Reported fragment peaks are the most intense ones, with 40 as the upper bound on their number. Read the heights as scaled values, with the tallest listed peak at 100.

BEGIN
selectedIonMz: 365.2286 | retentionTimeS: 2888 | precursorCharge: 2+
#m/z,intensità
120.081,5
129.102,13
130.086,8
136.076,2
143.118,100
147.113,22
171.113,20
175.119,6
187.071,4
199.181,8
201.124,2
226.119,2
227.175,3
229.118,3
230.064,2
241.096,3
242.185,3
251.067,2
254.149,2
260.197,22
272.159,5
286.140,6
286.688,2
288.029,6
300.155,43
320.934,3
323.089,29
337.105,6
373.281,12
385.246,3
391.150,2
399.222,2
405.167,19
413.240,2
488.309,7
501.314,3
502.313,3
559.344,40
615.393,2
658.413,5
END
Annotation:
- y1+ +K, 147.113
- y2+ +L, 260.197
- y3+ +L, 373.281
- y4+ +D, 488.309
- y5+ +A, 559.344
- y6+ +V, 658.413
- b2+ +AV, 171.113
- y1-H2O+, 129.102
- y1-NH3+, 130.086
- y2-H2O+, 242.185
- a2+, 143.118
- int AD, 187.071
- int LL-CO, 199.181
- int DL-CO, 201.124
- int LL, 227.175
- int DL, 229.118
- int VAD, 286.140
- int ADL, 300.155
- int VADL, 399.222
- int ADLL, 413.240
Candidates:
  AVADLLK 99%
Molecular formula: C33H60N8O10 | Theoretical neutral mass: 728.4432 Da | Share of listed intensity explained: 75% | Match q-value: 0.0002 | Measured neutral mass: 728.443 Da | Residues the ladder does not order: none

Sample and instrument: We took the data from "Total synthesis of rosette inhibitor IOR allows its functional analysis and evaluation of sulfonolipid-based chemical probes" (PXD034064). Enzyme: trypsin.